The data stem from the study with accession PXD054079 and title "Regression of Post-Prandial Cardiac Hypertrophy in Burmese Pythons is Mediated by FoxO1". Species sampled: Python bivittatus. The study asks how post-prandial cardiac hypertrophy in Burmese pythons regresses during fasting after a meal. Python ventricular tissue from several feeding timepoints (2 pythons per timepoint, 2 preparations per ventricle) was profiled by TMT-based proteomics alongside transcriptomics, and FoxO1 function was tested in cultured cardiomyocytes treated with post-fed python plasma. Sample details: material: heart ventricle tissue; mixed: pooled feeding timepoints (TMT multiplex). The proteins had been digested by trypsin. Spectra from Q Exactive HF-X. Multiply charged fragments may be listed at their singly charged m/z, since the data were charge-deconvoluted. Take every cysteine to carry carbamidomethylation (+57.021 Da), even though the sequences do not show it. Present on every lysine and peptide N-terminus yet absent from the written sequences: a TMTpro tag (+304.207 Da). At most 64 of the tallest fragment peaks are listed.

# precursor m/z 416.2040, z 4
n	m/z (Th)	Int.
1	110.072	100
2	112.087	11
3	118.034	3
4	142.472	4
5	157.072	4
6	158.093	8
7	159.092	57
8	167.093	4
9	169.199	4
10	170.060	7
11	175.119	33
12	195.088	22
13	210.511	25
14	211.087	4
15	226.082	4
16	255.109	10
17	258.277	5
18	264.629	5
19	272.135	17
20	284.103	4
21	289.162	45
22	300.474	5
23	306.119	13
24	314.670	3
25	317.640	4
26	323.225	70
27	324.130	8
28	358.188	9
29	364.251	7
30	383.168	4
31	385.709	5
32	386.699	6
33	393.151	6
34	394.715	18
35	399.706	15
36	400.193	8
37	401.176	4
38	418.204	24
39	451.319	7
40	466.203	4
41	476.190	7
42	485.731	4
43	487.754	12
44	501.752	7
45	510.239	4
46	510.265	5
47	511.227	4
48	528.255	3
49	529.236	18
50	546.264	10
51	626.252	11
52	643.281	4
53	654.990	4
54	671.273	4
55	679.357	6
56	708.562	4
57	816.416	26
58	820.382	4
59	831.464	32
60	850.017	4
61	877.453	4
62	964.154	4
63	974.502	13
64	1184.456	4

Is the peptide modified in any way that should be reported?
None to report.

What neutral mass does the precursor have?
The value is 1660.787 Da, the product of (m/z − 1.00728) and 4.

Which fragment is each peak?
y1 175.119, y2 289.162, y3 418.204, y4 546.264, b3^2+ 314.670, b4^2+ 358.188, b5 816.416, b6^2+ 501.752, y1-NH3 158.093, y2-NH3 272.135, y3-H2O 400.193, y3-NH3 401.176, y4-H2O 528.255, y4-NH3 529.236, y4-H2O^2+ 264.629, y5-NH3 643.281, b5-H2O^2+ 399.706, immonium H 110.072, immonium R-NH3 112.087, immonium W 159.092

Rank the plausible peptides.
HGESTWNQENR, 0.99

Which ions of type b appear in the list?
b3, b4, b5 and b6.